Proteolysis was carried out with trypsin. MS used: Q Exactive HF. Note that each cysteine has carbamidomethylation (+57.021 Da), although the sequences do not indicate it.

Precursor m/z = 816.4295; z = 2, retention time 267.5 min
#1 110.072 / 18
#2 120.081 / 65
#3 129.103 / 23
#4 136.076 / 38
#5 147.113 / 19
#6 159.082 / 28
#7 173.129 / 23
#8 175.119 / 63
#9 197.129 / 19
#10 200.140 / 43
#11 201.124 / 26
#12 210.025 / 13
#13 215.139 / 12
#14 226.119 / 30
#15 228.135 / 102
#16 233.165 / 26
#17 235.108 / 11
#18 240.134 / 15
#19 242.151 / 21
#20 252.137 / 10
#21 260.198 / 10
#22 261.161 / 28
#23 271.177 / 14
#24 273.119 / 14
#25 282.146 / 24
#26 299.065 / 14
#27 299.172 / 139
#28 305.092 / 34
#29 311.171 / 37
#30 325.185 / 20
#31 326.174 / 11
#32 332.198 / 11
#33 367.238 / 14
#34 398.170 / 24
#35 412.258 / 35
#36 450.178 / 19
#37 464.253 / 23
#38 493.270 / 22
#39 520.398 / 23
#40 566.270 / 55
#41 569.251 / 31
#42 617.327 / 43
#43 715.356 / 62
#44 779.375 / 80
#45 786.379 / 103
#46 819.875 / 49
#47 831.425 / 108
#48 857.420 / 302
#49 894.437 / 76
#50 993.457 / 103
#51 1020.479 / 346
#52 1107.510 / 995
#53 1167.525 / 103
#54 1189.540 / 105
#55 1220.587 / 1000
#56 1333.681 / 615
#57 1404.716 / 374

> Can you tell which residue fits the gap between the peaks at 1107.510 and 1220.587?
Taking the difference yields 113.077, in agreement with leucine or isoleucine (L/I), residue mass 113.084.

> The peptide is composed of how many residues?
Number of residues: 14.

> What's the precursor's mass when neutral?
1630.844 Da = 2 × (m/z − 1.00728).

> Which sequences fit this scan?
NLALLSYASFYVDR
Assignment confidence: almost certain
Not ruled out: none found

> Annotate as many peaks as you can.
175.119: y1 +R
786.379: y6
857.420: y7 +A
1020.479: y8 +Y
1107.510: y9 +S
1220.587: y10 +L
1333.681: y11 +L
1404.716: y12 +A
228.135: b2 +NL
299.172: b3 +A
412.258: b4 +L
273.119: y2-NH3
282.146: b3-NH3
200.140: a2
271.177: a3
173.129: int LS-CO
201.124: int LS
235.108: int YA
398.170: int SFY
120.081: F immonium
136.076: Y immonium

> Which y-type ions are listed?
y1, y6, y7, y8, y9, y10, y11 and y12.